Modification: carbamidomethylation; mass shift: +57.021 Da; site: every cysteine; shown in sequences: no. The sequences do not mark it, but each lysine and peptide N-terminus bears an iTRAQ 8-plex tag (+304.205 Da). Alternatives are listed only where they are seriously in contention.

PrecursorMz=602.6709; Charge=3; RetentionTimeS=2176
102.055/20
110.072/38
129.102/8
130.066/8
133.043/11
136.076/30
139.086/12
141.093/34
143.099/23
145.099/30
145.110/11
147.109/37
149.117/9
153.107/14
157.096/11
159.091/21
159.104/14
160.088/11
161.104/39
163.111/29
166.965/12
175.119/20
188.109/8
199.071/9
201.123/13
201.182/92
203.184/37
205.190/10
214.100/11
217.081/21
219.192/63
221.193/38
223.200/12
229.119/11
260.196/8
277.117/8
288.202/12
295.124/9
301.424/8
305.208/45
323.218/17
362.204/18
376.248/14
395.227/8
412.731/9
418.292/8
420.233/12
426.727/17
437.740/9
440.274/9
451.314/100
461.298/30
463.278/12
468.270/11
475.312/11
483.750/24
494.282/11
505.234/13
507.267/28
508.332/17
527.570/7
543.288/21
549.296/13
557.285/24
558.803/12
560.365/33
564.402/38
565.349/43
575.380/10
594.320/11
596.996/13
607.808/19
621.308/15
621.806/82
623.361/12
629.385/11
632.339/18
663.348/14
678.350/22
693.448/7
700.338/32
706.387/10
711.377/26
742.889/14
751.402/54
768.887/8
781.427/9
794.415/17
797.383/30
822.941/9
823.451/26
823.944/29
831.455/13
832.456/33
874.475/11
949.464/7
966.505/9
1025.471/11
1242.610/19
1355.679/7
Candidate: FRDENFELK
Est. probability: 0.98
Lower-ranked matches: -
Mods: only the fixed ones
Chemical formula: C68[13C]14H128N20[15N]2O23
Calculated mass: 1804.9933 Da
Error: -1.3 ppm
Share of listed intensity explained: 20%
Cleavages seen: 6 of 8
Protein: Peptidyl-prolyl cis-trans isomerase (C7M84_011528, A0A423T168)
Residues: 112-120
Residues whose order the peaks leave open: F1-D3
Fragment annotation:
y1	451.314
y2	564.402
y3	693.448
b3++	362.204
b4++	426.727
b5	966.505
b5++	483.750
b6++	557.285
b7	1242.610
b7++	621.806
b8	1355.679
b8++	678.350
b3-NH3	706.387
b5-NH3	949.464
parent-NH3+++	596.996
imm(E)	102.055

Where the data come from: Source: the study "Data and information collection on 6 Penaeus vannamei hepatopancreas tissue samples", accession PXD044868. Source species: Penaeus vannamei. Sample details: material: hepatopancreas; treatment: white spot syndrome virus infection; time: 12 h post infection. Proteins were subjected to digestion with trypsin. Instrument: Q Exactive HF.